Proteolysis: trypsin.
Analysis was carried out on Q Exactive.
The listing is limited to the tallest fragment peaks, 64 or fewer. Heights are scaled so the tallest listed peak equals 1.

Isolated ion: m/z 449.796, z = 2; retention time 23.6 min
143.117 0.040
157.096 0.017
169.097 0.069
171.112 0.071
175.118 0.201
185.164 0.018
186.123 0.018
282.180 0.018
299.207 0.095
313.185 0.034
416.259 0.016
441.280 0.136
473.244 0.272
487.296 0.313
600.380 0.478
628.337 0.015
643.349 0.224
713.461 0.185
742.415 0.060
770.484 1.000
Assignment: KGIIAQIR
Certainty: 98%
PTMs: none | Calculated monoisotopic mass: 897.5760 Da | Cleavages seen: 6 of 7 | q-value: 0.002 | Order not fixed by the main ion series: Q6-I7
Explained peaks: internal-GI-28 at 143.117 | b2-17 at 169.097 | internal-GI at 171.112 | y1 at 175.118 | b2 at 186.123 | b3-17 at 282.180 | b3 at 299.207 | internal-IAQ at 313.185 | y3 at 416.259 | precursor-17^2 at 441.280 | y4 at 487.296 | y5 at 600.380 | y6 at 713.461 | y7 at 770.484